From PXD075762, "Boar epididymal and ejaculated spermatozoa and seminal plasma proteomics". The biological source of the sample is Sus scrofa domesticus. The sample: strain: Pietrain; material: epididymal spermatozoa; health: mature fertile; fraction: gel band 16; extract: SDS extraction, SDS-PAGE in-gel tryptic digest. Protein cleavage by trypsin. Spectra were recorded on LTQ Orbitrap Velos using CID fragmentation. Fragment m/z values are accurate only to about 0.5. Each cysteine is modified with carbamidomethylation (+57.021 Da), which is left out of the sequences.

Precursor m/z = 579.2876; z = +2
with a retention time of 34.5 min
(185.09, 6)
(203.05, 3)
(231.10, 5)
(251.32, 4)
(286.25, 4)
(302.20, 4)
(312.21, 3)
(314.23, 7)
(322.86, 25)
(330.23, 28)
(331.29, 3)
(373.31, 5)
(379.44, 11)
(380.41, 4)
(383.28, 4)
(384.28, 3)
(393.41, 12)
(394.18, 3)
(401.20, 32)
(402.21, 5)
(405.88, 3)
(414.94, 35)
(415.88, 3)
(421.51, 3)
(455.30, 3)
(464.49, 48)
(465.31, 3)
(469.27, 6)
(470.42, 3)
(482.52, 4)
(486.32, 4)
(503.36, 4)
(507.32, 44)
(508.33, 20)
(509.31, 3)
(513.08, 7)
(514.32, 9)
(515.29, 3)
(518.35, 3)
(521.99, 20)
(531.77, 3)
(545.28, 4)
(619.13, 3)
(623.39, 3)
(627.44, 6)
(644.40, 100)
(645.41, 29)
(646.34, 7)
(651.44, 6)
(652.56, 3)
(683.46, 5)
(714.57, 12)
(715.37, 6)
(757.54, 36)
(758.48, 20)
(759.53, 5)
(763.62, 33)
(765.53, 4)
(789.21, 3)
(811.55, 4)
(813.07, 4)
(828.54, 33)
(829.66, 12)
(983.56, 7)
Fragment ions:
* 393.41 = y3
* 507.32 = y4
* 644.40 = y5
* 322.86 = y5^2
* 757.54 = y6
* 379.44 = y6^2
* 828.54 = y7
* 414.94 = y7^2
* 464.49 = y8^2
* 521.99 = y9^2
* 231.10 = b2
* 330.23 = b3
* 401.20 = b4
* 514.32 = b5
* 651.44 = b6
* 765.53 = b7
* 983.56 = b9
* 627.44 = y5-NH3
* 811.55 = y7-NH3
* 312.21 = b3-H2O
* 383.28 = b4-H2O
* 302.20 = a3
* 373.31 = a4
* 486.32 = a5
* 623.39 = a6
* 402.21 = b4 13C
* 515.29 = b5 13C
* 645.41 = y5 13C
* 652.56 = b6 13C
* 758.48 = y6 13C
* 829.66 = y7 13C
Interpretation: DDVALHNFAR
Reliability: 99%
Other possibilities: none found
Elemental formula: C50H76N16O16; Precursor error: -1.6 ppm; Matched intensity: 75%; Bonds covered: 8 of 9; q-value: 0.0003; Neutral mass: 1156.561 Da; Residues the ladder does not order: F8-A9